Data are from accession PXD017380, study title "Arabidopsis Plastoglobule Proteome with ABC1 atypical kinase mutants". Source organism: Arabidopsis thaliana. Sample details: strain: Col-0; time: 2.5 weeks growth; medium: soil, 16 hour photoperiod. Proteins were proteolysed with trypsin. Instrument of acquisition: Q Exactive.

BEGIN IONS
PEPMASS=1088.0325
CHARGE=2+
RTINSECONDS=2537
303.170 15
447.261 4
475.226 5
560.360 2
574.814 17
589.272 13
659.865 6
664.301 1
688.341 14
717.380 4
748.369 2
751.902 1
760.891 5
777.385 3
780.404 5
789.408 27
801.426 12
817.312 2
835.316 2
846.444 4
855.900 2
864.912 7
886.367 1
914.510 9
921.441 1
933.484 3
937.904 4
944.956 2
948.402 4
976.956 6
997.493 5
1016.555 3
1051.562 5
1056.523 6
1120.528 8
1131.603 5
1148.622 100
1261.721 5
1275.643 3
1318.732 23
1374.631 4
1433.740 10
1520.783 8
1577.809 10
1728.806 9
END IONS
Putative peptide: YGLLC(+47.98)GSDGLPHLIVNGDQR
P(correct): 90%
PTMs: trioxidation on C5
Molecular formula: C92H147N27O32S
Calculated monoisotopic mass: 2174.0426 Da
Mass error: +3.6 ppm
Cleavages seen: 14 of 19
Observed mass: 2174.050 Da
Residues whose order the peaks leave open: Y1-L3, G17-R20
Peak assignments: y10 at 1148.622, y15++ at 789.408, y12 at 1318.732, y10++ at 574.814, y6 at 688.341, y5 at 589.272, y7 at 801.426, y13 at 1433.740, y15 at 1577.809, y16 at 1728.806, y8 at 914.510, y14 at 1520.783, y16++ at 864.912, y12++ at 659.865, y4 at 475.226, y10-NH3 at 1131.603, y14++ at 760.891, y11 at 1261.721, y9 at 1051.562, y15-H2O++ at 780.404, y19-H2O++ at 997.493, y13++ at 717.380, b13 at 1374.631, b4 at 447.261, y16-H2O++ at 855.900, internal-PHLIV at 560.360, y17++ at 921.441, y14-H2O++ at 751.902